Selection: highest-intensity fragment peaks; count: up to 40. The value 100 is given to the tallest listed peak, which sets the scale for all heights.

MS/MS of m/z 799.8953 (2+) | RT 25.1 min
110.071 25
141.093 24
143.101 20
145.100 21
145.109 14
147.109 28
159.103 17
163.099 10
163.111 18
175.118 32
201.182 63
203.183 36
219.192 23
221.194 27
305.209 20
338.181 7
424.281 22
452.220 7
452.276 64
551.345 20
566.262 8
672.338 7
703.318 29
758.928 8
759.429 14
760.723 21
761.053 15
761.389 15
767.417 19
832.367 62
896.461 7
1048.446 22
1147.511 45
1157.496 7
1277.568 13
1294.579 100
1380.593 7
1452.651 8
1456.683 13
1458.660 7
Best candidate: [iTRAQ8plex]-FVTDEHNNYR (near certain)
Elemental formula: C63[13C]7H103N20[15N]O22
Monoisotopic mass: 1597.7792 Da
Share of listed intensity explained: 42%
Cleavages seen: 8 of 9
Source protein: GLIPR1-like protein 1 (GLIPR1L1, A0A0V1ECP8)
Position in protein: 191-200
Organism: Trichinella pseudospiralis
Identified fragments:
- 175.12: y1
- 338.18: y2
- 452.22: y3
- 566.26: y4
- 703.32: y5
- 832.37: y6
- 1048.45: y8
- 1147.51: y9
- 452.28: b1
- 551.35: b2
- 767.42: b4
- 896.46: b5
- 424.28: a1
- 110.07: immonium H
- 305.21: tag ion

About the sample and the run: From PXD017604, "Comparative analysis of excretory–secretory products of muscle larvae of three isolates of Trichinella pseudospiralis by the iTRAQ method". Organism: Trichinella pseudospiralis. Sample details: material: excretory-secretory products of muscle larvae; time: muscle larva stage; isolates mixed: USA, Australia, Russia (2 channels each). Digested with trypsin. Instrument = Q Exactive.